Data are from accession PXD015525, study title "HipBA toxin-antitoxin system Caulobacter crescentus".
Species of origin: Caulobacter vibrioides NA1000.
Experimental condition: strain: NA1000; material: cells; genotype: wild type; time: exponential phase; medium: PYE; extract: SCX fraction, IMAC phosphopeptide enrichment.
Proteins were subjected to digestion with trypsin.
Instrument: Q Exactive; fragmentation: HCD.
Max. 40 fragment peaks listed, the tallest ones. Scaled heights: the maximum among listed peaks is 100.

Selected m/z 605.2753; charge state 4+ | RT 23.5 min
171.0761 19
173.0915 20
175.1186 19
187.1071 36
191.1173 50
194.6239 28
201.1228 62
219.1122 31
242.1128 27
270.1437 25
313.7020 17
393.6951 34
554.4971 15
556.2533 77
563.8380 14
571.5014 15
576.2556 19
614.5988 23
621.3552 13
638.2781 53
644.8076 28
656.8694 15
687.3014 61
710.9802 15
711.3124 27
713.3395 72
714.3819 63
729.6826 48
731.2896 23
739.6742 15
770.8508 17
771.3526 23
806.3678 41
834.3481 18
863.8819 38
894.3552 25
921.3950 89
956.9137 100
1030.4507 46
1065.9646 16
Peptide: VSTAFADDADHAQRVYDYMSR
Estimated confidence: confident
PTMs: none; Formula: C103H152N30O36S; Calculated monoisotopic mass: 2417.0706 Da; Share of listed intensity explained: 69%; Cleavages seen: 13 of 20; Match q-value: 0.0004; Organism: Caulobacter vibrioides; Neutral mass: 2417.072 Da
Peak labels:
171.0761 19 ?
173.0915 20 int(TA)
175.1186 19 y_1
187.1071 36 b_2
191.1173 50 int(AF-CO)
194.6239 28 ?
201.1228 62 ?
219.1122 31 int(AF)
242.1128 27 ?
270.1437 25 b_3-H2O
313.7020 17 ?
393.6951 34 ?
554.4971 15 ?
556.2533 77 y_4
563.8380 14 ?
571.5014 15 ?
576.2556 19 y_14^3+
614.5988 23 y_15^3+
621.3552 13 ?
638.2781 53 y_16^3+
644.8076 28 y_10^2+
656.8694 15 ?
687.3014 61 y_17^3+
710.9802 15 y_18^3+
711.3124 27 y_18^3+ iso1
713.3395 72 y_11^2+
714.3819 63 ?
729.6826 48 ?
731.2896 23 ?
739.6742 15 ?
770.8508 17 y_12^2+
771.3526 23 y_12^2+ iso1
806.3678 41 y_13^2+
834.3481 18 y_6
863.8819 38 y_14^2+
894.3552 25 ?
921.3950 89 y_15^2+
956.9137 100 y_16^2+
1030.4507 46 y_17^2+
1065.9646 16 y_18^2+